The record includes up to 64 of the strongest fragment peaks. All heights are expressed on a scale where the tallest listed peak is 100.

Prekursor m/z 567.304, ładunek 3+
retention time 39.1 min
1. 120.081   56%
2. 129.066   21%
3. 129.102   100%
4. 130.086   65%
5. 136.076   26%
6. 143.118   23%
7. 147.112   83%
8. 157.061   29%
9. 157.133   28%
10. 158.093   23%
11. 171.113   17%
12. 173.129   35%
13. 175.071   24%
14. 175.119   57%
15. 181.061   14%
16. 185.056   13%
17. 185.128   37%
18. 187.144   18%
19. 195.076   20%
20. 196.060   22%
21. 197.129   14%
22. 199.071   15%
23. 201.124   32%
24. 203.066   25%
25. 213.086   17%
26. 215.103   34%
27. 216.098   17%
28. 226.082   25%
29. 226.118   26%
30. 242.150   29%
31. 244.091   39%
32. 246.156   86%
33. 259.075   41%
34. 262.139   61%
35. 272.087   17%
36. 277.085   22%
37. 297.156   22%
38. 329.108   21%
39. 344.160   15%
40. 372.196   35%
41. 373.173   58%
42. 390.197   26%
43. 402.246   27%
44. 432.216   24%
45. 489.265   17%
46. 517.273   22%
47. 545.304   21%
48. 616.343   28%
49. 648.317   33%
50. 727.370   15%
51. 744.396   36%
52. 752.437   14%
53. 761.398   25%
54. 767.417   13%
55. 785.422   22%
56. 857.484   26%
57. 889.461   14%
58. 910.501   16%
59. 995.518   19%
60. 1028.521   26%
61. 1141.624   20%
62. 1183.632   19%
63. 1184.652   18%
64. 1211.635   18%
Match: VN(+0.98)SSGLLSRPQAVQDK - probable
Modifications: deamidation on N2; Molecular formula: C71H122N22O26; Calculated mass: 1698.8901 Da; Explained intensity: 28%; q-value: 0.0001; Protein match: Outer membrane protein assembly factor BamB (bamB, B4EZT0); Location: 360-375; Residues the ladder does not order: V1-N2, S3-L6, L7-A12
Peak assignments:
129.102: y1-H2O
130.086: y1-NH3
147.112: y1
215.103: b2
262.139: y2
297.156: int PQA
373.173: y3-NH3
390.197: y3
489.265: y4
995.518: b10-NH3
1141.624: y10
1211.635: b12

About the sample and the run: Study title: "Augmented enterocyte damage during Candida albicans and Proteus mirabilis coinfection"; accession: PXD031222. Species listed for the study: Candida albicans and Proteus mirabilis HI4320. Peptides were generated by digestion with trypsin. Spectrometer: Q Exactive HF.